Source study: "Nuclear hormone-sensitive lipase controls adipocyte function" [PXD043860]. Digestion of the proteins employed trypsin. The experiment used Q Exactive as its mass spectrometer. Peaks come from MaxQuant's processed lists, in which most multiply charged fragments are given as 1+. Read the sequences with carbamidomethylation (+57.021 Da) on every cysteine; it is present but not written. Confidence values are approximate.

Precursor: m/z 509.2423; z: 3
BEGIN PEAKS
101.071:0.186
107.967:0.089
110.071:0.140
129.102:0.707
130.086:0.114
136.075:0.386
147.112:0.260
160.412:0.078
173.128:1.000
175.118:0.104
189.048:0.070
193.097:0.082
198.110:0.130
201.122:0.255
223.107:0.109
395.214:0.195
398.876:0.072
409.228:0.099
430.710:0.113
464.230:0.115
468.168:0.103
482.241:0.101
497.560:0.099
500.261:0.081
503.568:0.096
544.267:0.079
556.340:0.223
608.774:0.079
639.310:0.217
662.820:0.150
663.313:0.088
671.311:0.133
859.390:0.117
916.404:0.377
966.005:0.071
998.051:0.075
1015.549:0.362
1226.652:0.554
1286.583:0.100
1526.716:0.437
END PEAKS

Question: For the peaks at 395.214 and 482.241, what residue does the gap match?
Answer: The gap comes to 87.027. The residue that fits is serine (S), residue mass 87.032.

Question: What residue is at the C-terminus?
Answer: K = lysine.

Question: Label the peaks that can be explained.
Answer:
147.112 y(1) +K
639.310 y(6)
859.390 y(8) +GY
916.404 y(9) +G
395.214 b(3) +RTH
198.110 b(3) 2+
482.241 b(4) +S
608.774 b(12) 2+
129.102 y(1)-H2O
130.086 y(1)-NH3
464.230 b(4)-H2O
503.568 prec-NH3 3+
101.071 Q immonium
110.071 H immonium
136.075 Y immonium

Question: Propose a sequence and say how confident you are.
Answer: RTHSQGGYGSQGYK
Probability correct: 99%

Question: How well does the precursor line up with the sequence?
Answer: With a calculated m/z of 509.2429, the error comes to -1.2 ppm.

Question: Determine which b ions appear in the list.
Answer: b3, b4 and b12.